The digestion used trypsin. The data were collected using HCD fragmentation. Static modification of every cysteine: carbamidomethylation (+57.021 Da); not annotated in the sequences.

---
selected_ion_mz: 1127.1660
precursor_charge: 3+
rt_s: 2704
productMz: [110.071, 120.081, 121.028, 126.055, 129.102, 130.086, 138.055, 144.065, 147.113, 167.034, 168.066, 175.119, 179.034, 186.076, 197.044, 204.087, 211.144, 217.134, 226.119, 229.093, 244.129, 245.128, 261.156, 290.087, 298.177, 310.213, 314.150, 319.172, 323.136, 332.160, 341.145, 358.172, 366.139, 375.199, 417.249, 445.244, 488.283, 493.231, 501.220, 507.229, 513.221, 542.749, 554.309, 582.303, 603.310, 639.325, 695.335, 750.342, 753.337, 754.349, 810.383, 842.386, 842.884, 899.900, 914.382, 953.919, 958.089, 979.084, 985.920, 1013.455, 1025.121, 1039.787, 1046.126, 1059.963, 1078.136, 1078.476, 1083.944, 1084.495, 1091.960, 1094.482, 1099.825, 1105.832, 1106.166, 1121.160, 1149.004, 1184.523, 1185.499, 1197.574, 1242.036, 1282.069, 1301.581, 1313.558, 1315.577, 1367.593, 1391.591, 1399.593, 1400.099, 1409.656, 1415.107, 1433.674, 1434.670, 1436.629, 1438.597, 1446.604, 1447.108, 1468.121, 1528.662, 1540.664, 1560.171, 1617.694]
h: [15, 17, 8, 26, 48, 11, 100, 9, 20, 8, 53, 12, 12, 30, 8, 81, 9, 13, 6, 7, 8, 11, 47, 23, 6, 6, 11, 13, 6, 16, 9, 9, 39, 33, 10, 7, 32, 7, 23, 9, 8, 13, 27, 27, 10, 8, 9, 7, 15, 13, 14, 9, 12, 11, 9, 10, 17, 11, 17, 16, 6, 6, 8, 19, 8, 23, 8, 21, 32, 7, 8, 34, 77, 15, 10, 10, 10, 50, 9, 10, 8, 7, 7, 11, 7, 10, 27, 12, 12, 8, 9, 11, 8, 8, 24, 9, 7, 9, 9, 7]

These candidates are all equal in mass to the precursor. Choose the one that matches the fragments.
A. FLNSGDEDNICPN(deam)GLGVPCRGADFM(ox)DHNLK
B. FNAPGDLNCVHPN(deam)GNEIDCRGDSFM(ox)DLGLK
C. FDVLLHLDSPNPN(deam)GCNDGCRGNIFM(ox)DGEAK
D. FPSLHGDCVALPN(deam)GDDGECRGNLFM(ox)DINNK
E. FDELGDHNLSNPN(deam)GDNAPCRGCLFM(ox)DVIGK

Pick D, FPSLHGDCVALPN(deam)GDDGECRGNLFM(ox)DINNK. Matched ions (b and y): 4 for A, 2 for B, 1 for C, 30 for D and 1 for E.

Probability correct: 0.98
Fragment assignments: Imm-H at 110.071, Imm-F at 120.081, y1-H2O at 129.102, y1-NH3 at 130.086, y1 at 147.113, a2 at 217.134, y2-NH3 at 244.129, b2 at 245.128, y2 at 261.156, internal PSL at 298.177, b3-H2O at 314.150, b3 at 332.160, y3-NH3 at 358.172, y3 at 375.199, a4 at 417.249, b4 at 445.244, y4 at 488.283, b9^2 at 507.229, b10^2 at 542.749, a5 at 554.309, b5 at 582.303, y5 at 603.310, b6 at 639.325, y6 at 750.342, b7 at 754.349, y14-CH4SO^2 at 810.383, y14^2 at 842.386, y14^2 13C at 842.884, y15^2 at 899.900, b8 at 914.382, y17-CH4SO^2 at 953.919, y17^2 at 985.920, b9 at 1013.455, y19-CH4SO^2 at 1059.963, y29^3 at 1078.136, y29^3 13C at 1078.476, b10 at 1084.495, y19^2 at 1091.960, precursor-CH4SO^3 at 1105.832, precursor-CH4SO^3 13C at 1106.166, precursor-H2O^3 at 1121.160, b22^2 at 1185.499, b11 at 1197.574, b23^2 at 1242.036, b24^2 at 1315.577, y25-CH4SO^2 at 1367.593, y25^2 at 1399.593, y25^2 13C at 1400.099, b13 at 1409.656, b26^2 at 1446.604, b26^2 13C at 1447.108, y26^2 at 1468.121, b28^2 at 1560.171